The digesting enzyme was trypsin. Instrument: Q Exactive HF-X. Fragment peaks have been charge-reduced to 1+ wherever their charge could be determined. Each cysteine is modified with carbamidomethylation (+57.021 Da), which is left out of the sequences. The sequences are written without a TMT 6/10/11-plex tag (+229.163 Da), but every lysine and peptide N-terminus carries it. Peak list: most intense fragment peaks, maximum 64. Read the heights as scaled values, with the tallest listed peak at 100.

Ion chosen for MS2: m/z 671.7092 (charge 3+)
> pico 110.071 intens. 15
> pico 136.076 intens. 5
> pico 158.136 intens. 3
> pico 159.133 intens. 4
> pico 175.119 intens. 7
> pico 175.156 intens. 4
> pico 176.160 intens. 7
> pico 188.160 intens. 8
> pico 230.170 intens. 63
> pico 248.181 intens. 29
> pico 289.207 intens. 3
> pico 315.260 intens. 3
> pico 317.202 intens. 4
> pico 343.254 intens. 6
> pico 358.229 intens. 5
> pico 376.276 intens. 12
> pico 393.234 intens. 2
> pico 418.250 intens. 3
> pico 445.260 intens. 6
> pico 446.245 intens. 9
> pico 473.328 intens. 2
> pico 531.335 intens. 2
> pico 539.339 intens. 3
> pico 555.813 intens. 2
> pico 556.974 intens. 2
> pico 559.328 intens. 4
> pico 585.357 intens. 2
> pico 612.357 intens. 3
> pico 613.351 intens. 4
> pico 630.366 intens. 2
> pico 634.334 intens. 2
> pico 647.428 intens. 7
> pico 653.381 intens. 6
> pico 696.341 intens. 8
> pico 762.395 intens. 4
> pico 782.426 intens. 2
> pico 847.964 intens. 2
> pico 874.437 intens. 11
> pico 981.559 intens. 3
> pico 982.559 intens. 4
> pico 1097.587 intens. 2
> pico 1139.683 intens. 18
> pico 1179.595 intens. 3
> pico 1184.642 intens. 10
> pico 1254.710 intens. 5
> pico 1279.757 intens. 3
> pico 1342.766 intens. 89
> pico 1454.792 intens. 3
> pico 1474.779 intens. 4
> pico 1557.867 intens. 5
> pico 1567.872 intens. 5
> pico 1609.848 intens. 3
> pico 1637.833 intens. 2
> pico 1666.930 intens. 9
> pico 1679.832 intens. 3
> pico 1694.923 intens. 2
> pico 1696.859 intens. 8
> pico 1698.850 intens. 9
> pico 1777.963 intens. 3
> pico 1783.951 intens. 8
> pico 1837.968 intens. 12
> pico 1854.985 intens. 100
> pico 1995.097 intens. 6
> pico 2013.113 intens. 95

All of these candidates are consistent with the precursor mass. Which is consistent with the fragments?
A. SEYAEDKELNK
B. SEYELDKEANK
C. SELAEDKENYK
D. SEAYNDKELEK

C; SELAEDKENYK.

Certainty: secure
Explained peaks:
- 136.076: Y immonium
- 230.170: whole tag
- 289.207: a1
- 317.202: b1
- 376.276: y1
- 418.250: a2
- 446.245: b2
- 531.335: a3
- 539.339: y2
- 559.328: b3
- 612.357: b4-18
- 630.366: b4
- 653.381: y3
- 782.426: y4
- 874.437: b6
- 1139.683: y5
- 1254.710: y6
- 1454.792: y8
- 1474.779: b9
- 1567.872: y9
- 1609.848: a10
- 1637.833: b10
- 2013.113: precursor